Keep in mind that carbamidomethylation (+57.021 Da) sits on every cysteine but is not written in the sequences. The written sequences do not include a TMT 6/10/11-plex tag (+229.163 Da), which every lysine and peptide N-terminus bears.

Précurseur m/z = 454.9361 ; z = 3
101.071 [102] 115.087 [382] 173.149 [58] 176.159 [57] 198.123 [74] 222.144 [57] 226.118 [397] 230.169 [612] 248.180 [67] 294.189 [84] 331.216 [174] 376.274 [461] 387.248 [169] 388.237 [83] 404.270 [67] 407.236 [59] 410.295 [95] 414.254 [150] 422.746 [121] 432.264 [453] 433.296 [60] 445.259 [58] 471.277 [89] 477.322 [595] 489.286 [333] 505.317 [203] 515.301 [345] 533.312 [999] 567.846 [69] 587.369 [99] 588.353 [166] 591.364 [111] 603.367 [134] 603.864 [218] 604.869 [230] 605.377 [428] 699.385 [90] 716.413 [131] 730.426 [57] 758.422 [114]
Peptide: TTTPQQTK - very high
PTMs: only the fixed ones
Elemental formula: C53[13C]8H105N13[15N]2O19
Calculated monoisotopic mass: 1361.7920 Da
Matched intensity: 70%
Backbone bonds with an ion: 6 of 7
Protein match: Methionine--tRNA ligase, cytoplasmic (Mars1, Q68FL6)
Location: 359-366
Protein's organism: Mus musculus
Measured neutral mass: 1361.786 Da
Residues the ladder does not order: P4-Q5
Peaks accounted for:
376.274 → y1
477.322 → y2
605.377 → y3
331.216 → b1
432.264 → b2
533.312 → b3
758.422 → b5
587.369 → y3-18
588.353 → y3-17
294.189 → y3-18^2
716.413 → y4-17
407.236 → y5-17^2
414.254 → b2-18
515.301 → b3-18
404.270 → a2
505.317 → a3
730.426 → a5
198.123 → int(PQ-28)
226.118 → int(PQ)
101.071 → imm. Q
230.169 → whole tag

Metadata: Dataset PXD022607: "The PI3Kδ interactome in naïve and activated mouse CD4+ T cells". Sample species: Mus musculus. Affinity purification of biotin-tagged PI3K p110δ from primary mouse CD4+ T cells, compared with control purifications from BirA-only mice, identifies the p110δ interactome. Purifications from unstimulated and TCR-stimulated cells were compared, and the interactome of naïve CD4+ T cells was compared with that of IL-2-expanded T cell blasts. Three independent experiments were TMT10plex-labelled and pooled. Recorded for this sample: material: CD4+ T cell blasts; extract: streptavidin affinity purification; mixed: p110δ-AviTag vs control pull-down, unstimulated vs TCR-stimulated. The peptides result from digestion with trypsin. Mass spectrometer: Q Exactive Plus. Fragmentation method: HCD.